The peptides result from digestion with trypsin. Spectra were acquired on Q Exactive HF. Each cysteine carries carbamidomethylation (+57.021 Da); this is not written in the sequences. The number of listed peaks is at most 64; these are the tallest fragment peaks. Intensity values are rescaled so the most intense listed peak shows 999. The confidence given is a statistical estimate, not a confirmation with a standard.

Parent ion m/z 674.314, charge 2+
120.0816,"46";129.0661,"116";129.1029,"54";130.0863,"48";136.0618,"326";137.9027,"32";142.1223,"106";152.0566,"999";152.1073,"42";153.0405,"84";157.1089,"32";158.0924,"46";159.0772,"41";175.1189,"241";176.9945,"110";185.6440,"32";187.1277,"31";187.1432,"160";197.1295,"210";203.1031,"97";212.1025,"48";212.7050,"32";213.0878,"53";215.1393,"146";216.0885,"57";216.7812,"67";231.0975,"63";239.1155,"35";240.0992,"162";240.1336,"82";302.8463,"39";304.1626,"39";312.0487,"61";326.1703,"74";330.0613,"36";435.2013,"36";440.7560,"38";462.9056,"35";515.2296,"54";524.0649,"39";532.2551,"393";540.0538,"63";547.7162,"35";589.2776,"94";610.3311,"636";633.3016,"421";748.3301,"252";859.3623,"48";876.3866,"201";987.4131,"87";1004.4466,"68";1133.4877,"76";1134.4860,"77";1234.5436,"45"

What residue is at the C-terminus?
Arginine, i.e. R.

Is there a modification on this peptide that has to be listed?
No modification to report.

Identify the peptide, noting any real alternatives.
ITEQQDTPMER, 99%

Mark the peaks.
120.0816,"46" [?];129.0661,"116" [?];129.1029,"54" [?];130.0863,"48" [?];136.0618,"326" [?];137.9027,"32" [?];142.1223,"106" [?];152.0566,"999" [?];152.1073,"42" [?];153.0405,"84" [?];157.1089,"32" [y1-H2O];158.0924,"46" [y1-NH3];159.0772,"41" [?];175.1189,"241" [y1];176.9945,"110" [?];185.6440,"32" [?];187.1277,"31" [?];187.1432,"160" [a2];197.1295,"210" [b2-H2O];203.1031,"97" [?];212.1025,"48" [?];212.7050,"32" [?];213.0878,"53" [?];215.1393,"146" [b2];216.0885,"57" [?];216.7812,"67" [?];231.0975,"63" [?];239.1155,"35" [?];240.0992,"162" [?];240.1336,"82" [?];302.8463,"39" [?];304.1626,"39" [y2];312.0487,"61" [?];326.1703,"74" [b3-H2O];330.0613,"36" [?];435.2013,"36" [y3];440.7560,"38" [?];462.9056,"35" [?];515.2296,"54" [y4-NH3];524.0649,"39" [?];532.2551,"393" [y4];540.0538,"63" [?];547.7162,"35" [?];589.2776,"94" [?];610.3311,"636" [?];633.3016,"421" [y5];748.3301,"252" [y6];859.3623,"48" [y7-NH3];876.3866,"201" [y7];987.4131,"87" [y8-NH3];1004.4466,"68" [y8];1133.4877,"76" [y9];1134.4860,"77" [y9 isotope];1234.5436,"45" [y10]